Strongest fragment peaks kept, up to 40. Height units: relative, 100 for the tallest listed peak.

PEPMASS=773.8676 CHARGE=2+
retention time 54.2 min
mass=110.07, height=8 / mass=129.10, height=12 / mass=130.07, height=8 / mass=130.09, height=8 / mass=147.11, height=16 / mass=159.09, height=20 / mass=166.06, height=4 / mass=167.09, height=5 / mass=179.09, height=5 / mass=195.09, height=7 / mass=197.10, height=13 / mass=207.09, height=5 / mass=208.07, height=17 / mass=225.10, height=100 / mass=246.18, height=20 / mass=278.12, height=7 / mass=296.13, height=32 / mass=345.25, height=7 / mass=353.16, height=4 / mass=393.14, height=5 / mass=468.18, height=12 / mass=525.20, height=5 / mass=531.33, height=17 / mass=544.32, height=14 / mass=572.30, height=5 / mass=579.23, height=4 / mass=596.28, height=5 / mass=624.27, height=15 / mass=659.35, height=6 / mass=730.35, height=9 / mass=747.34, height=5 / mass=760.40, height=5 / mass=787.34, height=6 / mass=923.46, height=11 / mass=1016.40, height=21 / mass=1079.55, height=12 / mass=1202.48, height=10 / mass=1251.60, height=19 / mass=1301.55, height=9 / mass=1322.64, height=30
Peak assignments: {"y1 +K": 147.11, "y2 +V": 246.18, "y3 +V": 345.25, "y4 +W": 531.33, "y6 +ND": 760.40, "y7 +Y": 923.46, "y9 +GV": 1079.55, "y11 +GD": 1251.60, "y12 +A": 1322.64, "y13^2+ +H": 730.35, "b2 +SH": 225.10, "b3 +A": 296.13, "b4 +G": 353.16, "b5 +D": 468.18, "b6 +G": 525.20, "b7 +V": 624.27, "b8 +Y": 787.34, "b10 +ND": 1016.40, "b11 +W": 1202.48, "b12 +V": 1301.55, "y1-H2O": 129.10, "y1-NH3": 130.09, "b2-H2O": 207.09, "b3-H2O": 278.12, "a2": 197.10, "a7": 596.28, "YND internal": 393.14, "imm(H)": 110.07, "imm(W)": 159.09}
Candidate sequences:
#1 SHAGDGVYNDWVVK: 99%
Chemical formula: C69H99N19O22; Error: -0.4 ppm; Intensity explained: 84%; Bonds covered: 12 of 13; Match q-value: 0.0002; Protein match: Putative lipoprotein (PBR_1293, D8DTP2); Protein's organism: Segatella baroniae

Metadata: The analysed material came from Segatella baroniae B14. Experimental condition: strain: B14; material: cells; medium: M2-B. Proteins were digested with trypsin. These are HCD spectra acquired on Q Exactive HF.